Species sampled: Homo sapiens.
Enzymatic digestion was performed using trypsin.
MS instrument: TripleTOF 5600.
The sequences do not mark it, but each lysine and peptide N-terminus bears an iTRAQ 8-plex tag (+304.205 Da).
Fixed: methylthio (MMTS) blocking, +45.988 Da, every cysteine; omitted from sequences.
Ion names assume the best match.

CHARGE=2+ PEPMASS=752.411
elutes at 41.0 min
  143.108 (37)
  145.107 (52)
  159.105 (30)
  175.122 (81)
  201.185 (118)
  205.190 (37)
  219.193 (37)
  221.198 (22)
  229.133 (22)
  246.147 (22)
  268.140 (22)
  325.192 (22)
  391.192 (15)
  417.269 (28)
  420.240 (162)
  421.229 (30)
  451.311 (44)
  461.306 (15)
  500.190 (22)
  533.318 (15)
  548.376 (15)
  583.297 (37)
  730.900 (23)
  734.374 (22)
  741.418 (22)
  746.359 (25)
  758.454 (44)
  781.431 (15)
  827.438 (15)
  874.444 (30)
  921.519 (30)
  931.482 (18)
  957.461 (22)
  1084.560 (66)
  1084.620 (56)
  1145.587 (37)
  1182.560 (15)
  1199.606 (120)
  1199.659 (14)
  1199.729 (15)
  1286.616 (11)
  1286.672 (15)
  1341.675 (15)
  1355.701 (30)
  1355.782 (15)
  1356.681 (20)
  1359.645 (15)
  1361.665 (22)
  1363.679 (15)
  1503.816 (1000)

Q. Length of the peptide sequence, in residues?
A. A total of 10 residues.

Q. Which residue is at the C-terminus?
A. Arginine (R).

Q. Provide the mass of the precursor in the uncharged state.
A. Neutral mass = 2 × (m/z − 1.00728) = 1502.807 Da.

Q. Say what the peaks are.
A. y_1+ = 175.12, y_2-NH3+ = 229.13, b_1+ = 420.24, b_2+ = 583.30, y_7-NH3+ = 741.42, b_3+ = 746.36, y_7+ = 758.45, y_8+ = 921.52, b_5-H2O+ = 957.46, y_9+ = 1084.56, b_7+ = 1145.59, prec+ = 1503.82

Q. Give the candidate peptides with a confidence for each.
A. DYYQTLGLAR (prob. 0.99)

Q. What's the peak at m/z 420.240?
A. You are looking at b_1+ at m/z 420.240, which corresponds to the first residue (D), charge 1+.

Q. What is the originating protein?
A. DnaJ homolog subfamily B member 1 (DNAJB1, P25685), residues 4 to 13.

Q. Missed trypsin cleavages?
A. There are none.

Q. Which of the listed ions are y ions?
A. y1, y7, y8 and y9.